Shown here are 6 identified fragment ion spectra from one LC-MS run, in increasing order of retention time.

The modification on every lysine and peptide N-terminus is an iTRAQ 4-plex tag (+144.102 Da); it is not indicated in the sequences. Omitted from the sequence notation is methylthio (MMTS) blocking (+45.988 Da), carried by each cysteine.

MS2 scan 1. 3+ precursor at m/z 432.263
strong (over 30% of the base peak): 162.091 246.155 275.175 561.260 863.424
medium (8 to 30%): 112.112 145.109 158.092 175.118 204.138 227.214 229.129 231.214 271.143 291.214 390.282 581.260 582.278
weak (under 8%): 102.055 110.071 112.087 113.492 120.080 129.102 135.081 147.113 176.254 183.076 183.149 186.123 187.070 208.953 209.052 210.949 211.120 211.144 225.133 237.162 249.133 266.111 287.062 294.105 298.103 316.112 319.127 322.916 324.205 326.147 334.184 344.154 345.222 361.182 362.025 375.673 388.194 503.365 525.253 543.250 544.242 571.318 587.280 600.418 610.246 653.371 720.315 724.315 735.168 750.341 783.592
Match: DQHGIPLVK
Assignment confidence: highly likely
Observed mass: 1293.767 Da
Labelled peaks: 110.071: H immonium, 145.109: tag ion, 291.214: y_1, 388.194: b_2, 390.282: y_2, 503.365: y_3, 525.253: b_3, 582.278: b_4, 600.418: y_4

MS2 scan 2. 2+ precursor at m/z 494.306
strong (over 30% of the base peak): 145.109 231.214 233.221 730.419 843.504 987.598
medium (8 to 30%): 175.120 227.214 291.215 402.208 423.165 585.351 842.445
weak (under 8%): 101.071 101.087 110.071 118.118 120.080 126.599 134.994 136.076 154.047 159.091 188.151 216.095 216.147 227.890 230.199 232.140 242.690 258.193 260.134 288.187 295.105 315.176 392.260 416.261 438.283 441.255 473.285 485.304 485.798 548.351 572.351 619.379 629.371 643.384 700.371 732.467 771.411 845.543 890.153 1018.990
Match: LTNVALGR
Assignment confidence: highly likely
Observed mass: 986.597 Da
Labelled peaks: 145.109: tag ion, 175.120: y_1, 230.199: a_1, 232.140: y_2, 258.193: b_1, 416.261: y_4, 473.285: b_3, 485.304: parent-H2O^2+, 572.351: b_4, 629.371: y_6, 643.384: b_5, 730.419: y_7, 987.598: parent

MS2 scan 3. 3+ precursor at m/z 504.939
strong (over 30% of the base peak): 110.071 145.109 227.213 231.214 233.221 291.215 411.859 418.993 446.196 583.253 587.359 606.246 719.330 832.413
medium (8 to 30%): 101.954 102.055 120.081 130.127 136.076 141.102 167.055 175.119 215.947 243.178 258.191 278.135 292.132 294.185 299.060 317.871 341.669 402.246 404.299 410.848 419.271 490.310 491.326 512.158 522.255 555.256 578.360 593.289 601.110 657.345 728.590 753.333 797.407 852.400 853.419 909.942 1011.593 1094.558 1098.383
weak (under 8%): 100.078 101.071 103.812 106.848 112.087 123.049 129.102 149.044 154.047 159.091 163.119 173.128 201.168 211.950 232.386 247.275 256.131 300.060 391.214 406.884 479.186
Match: VM[Oxidation]MAVNESSLK
Assignment confidence: highly likely
Observed mass: 1511.795 Da
Labelled peaks: 102.055: E immonium, 145.109: tag ion, 291.215: y_1, 391.214: b_2, 404.299: y_2, 491.326: y_3, 522.255: b_3, 578.360: y_4, 593.289: b_4

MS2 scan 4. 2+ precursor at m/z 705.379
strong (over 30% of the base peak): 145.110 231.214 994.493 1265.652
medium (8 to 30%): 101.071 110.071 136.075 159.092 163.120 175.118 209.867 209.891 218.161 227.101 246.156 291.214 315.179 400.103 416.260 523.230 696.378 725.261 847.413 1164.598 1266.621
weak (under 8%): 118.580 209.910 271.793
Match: TGIFGTVQESAR
Assignment confidence: highly likely
Observed mass: 1408.743 Da
Labelled peaks: 101.071: Q immonium, 145.110: tag ion, 175.118: y_1, 218.161: a_1, 246.156: b_1, 315.179: y_3-H2O, 416.260: b_3, 696.378: parent-H2O^2+, 994.493: y_9, 1164.598: b_10

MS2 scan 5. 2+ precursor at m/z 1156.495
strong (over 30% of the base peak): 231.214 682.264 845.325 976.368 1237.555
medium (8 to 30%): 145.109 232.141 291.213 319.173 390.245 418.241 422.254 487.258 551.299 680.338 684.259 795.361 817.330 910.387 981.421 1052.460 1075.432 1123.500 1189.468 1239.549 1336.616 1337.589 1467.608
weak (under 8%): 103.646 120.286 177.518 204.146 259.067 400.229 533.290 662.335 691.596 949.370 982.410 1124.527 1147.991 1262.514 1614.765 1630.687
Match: SSVCDYMVNAAADDEEMK
Assignment confidence: almost certain
Observed mass: 2310.975 Da
Labelled peaks: 145.109: tag ion, 204.146: a_1, 232.141: b_1, 291.213: y_1, 319.173: b_2, 390.245: a_3, 400.229: b_3-H2O, 418.241: b_3, 422.254: y_2, 533.290: y_3-H2O, 551.299: y_3, 662.335: y_4-H2O, 680.338: y_4, 682.264: b_5, 795.361: y_5, 817.330: a_6, 845.325: b_6, 910.387: y_6, 976.368: b_7, 981.421: y_7, 1052.460: y_8, 1075.432: b_8, 1123.500: y_9, 1147.991: parent-NH3^2+, 1189.468: b_9, 1237.555: y_10, 1336.616: y_11

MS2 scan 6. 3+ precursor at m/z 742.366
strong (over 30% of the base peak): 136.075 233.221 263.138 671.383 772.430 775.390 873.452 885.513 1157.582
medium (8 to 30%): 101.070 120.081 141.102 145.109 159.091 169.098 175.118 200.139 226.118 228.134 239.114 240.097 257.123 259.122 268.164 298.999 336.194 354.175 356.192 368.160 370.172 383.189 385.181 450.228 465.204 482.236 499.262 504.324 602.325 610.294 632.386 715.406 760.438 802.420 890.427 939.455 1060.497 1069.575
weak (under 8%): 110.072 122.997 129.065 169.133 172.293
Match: VFLQQQCSPMAMPQSLAR
Assignment confidence: highly likely
Protein's organism: Triticum turgidum; Observed mass: 2224.076 Da
Labelled peaks: 101.070: Q immonium, 120.081: F immonium, 145.109: tag ion, 175.118: y_1, 336.194: y_6^2+, 504.324: b_3, 632.386: b_4, 671.383: y_6, 760.438: b_5, 802.420: y_7, 873.452: y_8

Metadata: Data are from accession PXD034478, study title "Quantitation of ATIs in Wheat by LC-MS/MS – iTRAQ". The study covers Triticum aestivum and Triticum turgidum subsp. durum. Flour extracted with 50% 1-propanol/Tris/DTT (total extractable protein), acetone precipitation, trypsin digestion, iTRAQ 4-plex labelling, high-pH RP fractionation into 12 fractions, nanoLC on PepMap C18 with Q Exactive HF DDA. Recorded for this sample: material: wholemeal flour (grain); extract: total extractable protein (50% 1-propanol, Tris-HCl, DTT), tryptic peptides; itraq mix: control cultivar (114, 116) and ATI-silenced line (115, 117). Cleaved with trypsin. Instrument of acquisition: Q Exactive HF.